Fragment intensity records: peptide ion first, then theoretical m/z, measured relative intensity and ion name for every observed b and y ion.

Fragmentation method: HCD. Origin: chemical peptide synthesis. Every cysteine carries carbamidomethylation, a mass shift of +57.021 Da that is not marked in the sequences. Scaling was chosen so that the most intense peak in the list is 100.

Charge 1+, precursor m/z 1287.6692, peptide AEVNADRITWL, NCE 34
201.087 19 b2
300.155 12 b3
318.181 4 y2
414.198 12 b4
485.235 16 b5
600.262 9 b6
688.414 100 y5
756.363 45 b7
803.441 7 y6
869.448 6 b8
874.478 7 y7
970.495 6 b9
988.521 11 y8
1087.589 50 y9
1156.575 16 b10

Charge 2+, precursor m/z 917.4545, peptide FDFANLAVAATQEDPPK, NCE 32
147.113 4 y1
244.166 13 y2
263.103 17 b2
341.218 100 y3
410.171 10 b3
456.245 6 y4
481.208 3 b4
585.288 3 y5
595.251 4 b5
708.335 7 b6
713.346 4 y6
779.372 3 b7
814.394 8 y7
878.441 1 b8
885.431 11 y8
949.478 1 b9
956.468 27 y9
1055.537 23 y10
1126.574 25 y11
1239.658 7 y12
1353.701 5 y13
1424.738 2 y14

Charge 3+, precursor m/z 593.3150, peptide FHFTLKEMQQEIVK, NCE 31
147.113 26 y1
246.181 17 y2
285.135 100 b2
359.265 6 y3
372.716 1 y6(2+)
432.203 15 b3
438.236 3 y7(2+)
452.240 5 b7(2+)
488.308 6 y4
517.760 2 b8(2+)
533.251 5 b4
566.805 16 y9(2+)
581.789 3 b9(2+)
616.366 10 y5
623.347 11 y10(2+)
645.819 5 b10(2+)
646.335 10 b5
673.871 21 y11(2+)
710.340 17 b11(2+)
744.425 12 y6
747.405 84 y12(2+)
766.882 5 b12(2+)
774.430 1 b6
815.935 5 y13(2+)
875.466 16 y7
903.472 2 b7
1004.508 19 y8
1034.513 1 b8
1132.603 7 y9
1162.571 1 b9
1245.687 2 y10
1346.735 1 y11
1419.673 1 b11

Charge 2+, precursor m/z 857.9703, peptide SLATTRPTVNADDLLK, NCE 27
147.113 62 y1
201.123 21 b2
260.197 65 y2
272.160 18 b3
373.208 6 b4
373.281 40 y3
488.308 49 y4
521.288 6 b10(2+)
556.807 7 b11(2+)
603.335 6 y5
614.320 7 b12(2+)
630.357 38 b6
671.833 84 b13(2+)
674.372 4 y6
722.394 9 y13(2+)
728.376 33 b14(2+)
757.912 12 y14(2+)
784.918 13 b15(2+)
788.415 8 y7
828.457 6 b8
927.526 22 b9
1041.569 9 b10
1085.584 24 y10
1112.606 8 b11
1227.633 46 b12
1342.660 100 b13
1443.780 3 y13
1455.744 59 b14
1568.828 54 b15

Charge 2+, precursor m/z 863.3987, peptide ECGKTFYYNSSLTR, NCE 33
175.119 29 y1
276.167 5 y2
290.081 13 b2
347.102 6 b3
389.251 6 y3
476.283 7 y4
563.315 16 y5
576.245 10 b5
677.358 26 y6
690.351 12 y11(2+)
718.862 9 y12(2+)
723.313 6 b6
798.877 11 y13(2+)
840.421 51 y7
1003.484 63 y8
1150.553 78 y9
1251.600 100 y10
1379.695 5 y11
1436.717 21 y12

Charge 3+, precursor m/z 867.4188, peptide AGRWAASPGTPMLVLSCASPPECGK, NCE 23
147.113 5 y1
204.134 9 y2
364.165 8 y3
542.283 5 b5
590.260 8 y5
592.287 11 b12(2+)
603.268 6 y11(2+)
613.320 8 b6
648.830 25 b13(2+)
687.313 100 y6
698.364 29 b14(2+)
700.353 25 b7
754.906 21 b15(2+)
774.345 34 y7
798.422 11 b16(2+)
823.391 11 y15(2+)
845.382 27 y8
913.956 7 b18(2+)
950.952 7 y18(2+)
955.474 24 b10
957.472 24 b19(2+)
1005.413 23 y9
1065.505 5 y21(2+)
1092.445 33 y10
1205.529 22 y11
1296.652 4 b13
1304.597 12 y12
1395.720 10 b14
1508.804 7 b15

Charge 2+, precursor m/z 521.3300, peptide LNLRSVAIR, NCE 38
175.119 100 y1
228.134 44 b2
288.203 6 y2
341.218 4 b3
342.214 8 b6(2+)
351.224 4 y6(2+)
359.240 17 y3
377.732 2 b7(2+)
407.767 11 y7(2+)
458.309 13 y4
464.788 6 y8(2+)
497.319 11 b4
545.341 64 y5
584.352 7 b5
683.420 13 b6
754.457 82 b7
867.541 27 b8

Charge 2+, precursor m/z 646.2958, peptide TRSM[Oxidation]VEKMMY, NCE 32
182.081 62 y1
313.122 60 y2
490.239 93 b8(2+)
555.759 54 b9(2+)
591.292 31 b5
720.334 100 b6
848.429 77 b7
979.470 47 b8

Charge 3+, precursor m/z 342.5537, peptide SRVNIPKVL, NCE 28
132.102 8 y1
228.663 7 y4(2+)
229.130 3 b4(2+)
231.170 2 y2
244.140 8 b2
359.265 7 y3
456.318 27 y4
457.252 100 b4
570.336 5 b5

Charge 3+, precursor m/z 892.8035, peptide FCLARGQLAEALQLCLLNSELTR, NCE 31
175.119 15 y1
276.167 17 y2
308.106 14 b2
389.251 16 y3
417.208 5 b7(2+)
421.190 5 b3
473.750 11 b8(2+)
492.228 2 b4
509.269 20 b9(2+)
518.293 16 y4
553.287 7 y9(2+)
573.790 64 b10(2+)
605.325 31 y5
609.308 74 b11(2+)
648.329 8 b5
665.850 22 b12(2+)
673.858 4 y11(2+)
705.350 2 b6
719.368 86 y6
729.880 22 b13(2+)
832.452 80 y7
866.437 3 b15(2+)
945.536 52 y8
1017.530 20 b9
1105.567 100 y9
1146.572 28 b10
1185.152 3 y21(2+)
1217.609 37 b11
1218.651 81 y10
1330.694 38 b12
1346.710 30 y11
1458.752 14 b13
1459.794 16 y12
1530.831 3 y13
1571.836 6 b14